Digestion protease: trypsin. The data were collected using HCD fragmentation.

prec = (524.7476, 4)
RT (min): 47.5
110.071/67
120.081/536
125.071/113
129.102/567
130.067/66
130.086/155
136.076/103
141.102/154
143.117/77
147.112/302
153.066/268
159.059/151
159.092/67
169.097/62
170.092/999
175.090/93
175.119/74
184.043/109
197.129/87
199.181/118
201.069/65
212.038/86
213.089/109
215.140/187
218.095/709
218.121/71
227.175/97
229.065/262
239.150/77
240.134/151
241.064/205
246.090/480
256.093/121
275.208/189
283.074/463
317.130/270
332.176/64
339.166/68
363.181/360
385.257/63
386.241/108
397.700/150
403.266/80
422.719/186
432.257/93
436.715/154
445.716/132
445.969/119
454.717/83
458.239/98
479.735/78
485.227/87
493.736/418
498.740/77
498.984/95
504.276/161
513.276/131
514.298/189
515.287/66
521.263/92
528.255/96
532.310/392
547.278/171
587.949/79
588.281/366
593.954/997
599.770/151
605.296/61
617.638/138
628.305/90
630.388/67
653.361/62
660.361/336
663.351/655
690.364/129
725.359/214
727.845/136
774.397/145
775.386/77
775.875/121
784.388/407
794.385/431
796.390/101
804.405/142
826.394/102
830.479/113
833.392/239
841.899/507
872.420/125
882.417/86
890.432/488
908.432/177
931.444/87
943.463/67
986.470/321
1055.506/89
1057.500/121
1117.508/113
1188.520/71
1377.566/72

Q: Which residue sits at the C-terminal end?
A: K = lysine.

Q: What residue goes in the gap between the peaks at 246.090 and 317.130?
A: It works out to 71.040, which fits alanine (A) (residue mass 71.037).

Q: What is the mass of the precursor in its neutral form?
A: 2094.961 Da, which is the difference m/z − 1.00728 multiplied by 4.

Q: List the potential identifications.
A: NMAPDLRQDFNMMEQKK (firm, 99%)

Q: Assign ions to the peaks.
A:
| m/z | ion |
|---|---|
| 147.112 | y1 |
| 275.208 | y2 |
| 403.266 | y3 |
| 532.310 | y4 |
| 663.351 | y5 |
| 332.176 | y5++ |
| 794.385 | y6 |
| 397.700 | y6++ |
| 908.432 | y7 |
| 454.717 | y7++ |
| 1055.506 | y8 |
| 528.255 | y8++ |
| 727.845 | y11++ |
| 784.388 | y12++ |
| 841.899 | y13++ |
| 890.432 | y14++ |
| 593.954 | y14+++ |
| 617.638 | y15+++ |
| 246.090 | b2 |
| 317.130 | b3 |
| 129.102 | y1-H2O |
| 130.086 | y1-NH3 |
| 385.257 | y3-H2O |
| 386.241 | y3-NH3 |
| 514.298 | y4-H2O |
| 515.287 | y4-NH3 |
| 445.716 | y7-H2O++ |
| 775.386 | y12-H2O++ |
| 775.875 | y12-NH3++ |
| 833.392 | y13-NH3++ |
| 229.065 | b2-NH3 |
| 218.095 | a2 |
| 141.102 | int(AP-CO) |
| 169.097 | int(AP) |
| 213.089 | int(PD) |
| 513.276 | int(DLRQ) |
| 725.359 | int(PDLRQD) |
| 120.081 | F immonium |

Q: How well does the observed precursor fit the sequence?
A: Error in ppm: -1.7 (calculated m/z 524.7485).

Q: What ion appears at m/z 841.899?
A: m/z 841.899 = y13++; the last 13 residues (DLRQDFNMMEQKK), charge 2+.

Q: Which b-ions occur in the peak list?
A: b2 and b3.